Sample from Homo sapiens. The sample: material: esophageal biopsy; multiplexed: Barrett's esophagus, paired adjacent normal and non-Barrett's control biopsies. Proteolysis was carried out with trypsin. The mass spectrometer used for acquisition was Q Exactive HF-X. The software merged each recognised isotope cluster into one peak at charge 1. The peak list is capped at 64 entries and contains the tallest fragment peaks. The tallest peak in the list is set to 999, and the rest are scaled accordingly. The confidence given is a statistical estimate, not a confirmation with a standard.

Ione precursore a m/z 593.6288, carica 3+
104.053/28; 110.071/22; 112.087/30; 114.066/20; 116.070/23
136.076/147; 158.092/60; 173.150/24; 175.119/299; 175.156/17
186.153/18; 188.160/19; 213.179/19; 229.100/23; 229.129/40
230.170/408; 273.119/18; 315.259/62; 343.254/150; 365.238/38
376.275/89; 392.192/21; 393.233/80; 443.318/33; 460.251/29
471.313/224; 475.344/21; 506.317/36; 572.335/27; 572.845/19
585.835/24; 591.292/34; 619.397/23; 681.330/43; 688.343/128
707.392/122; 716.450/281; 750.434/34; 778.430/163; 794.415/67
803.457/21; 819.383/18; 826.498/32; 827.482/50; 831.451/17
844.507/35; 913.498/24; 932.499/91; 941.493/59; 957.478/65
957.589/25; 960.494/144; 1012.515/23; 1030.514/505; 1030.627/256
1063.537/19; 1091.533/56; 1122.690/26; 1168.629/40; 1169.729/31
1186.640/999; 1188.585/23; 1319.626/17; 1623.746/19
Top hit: [TMT6plex]-REGTGTEMPMIGDR (prob. 99%)
Modifications: a TMT 6/10/11-plex tag on the N-terminus; Elemental formula: C69[13C]4H124N21[15N]O25S2; Theoretical neutral mass: 1777.8654 Da; Mass error: -0.5 ppm; Matched intensity: 26%; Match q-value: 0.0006; Protein: Peptidyl-prolyl cis-trans isomerase FKBP4 (FKBP4, Q02790); Species: Homo sapiens; Neutral mass: 1777.865 Da; Residues the ladder does not order: R1-G3, T4-T6, I11-D13
Ion assignments: 104.053: immonium M | 112.087: immonium R-NH3 | 158.092: y(1)-NH3 | 175.119: y(1) | 230.170: intact tag | 273.119: y(2)-NH3 | 460.251: y(4) | 572.335: b(3) | 591.292: y(5) | 688.343: y(6) | 803.457: a(6) | 819.383: y(7) | 831.451: b(6) | 932.499: a(7) | 960.494: b(7) | 1063.537: a(8) | 1091.533: b(8) | 1188.585: b(9) | 1319.626: b(10)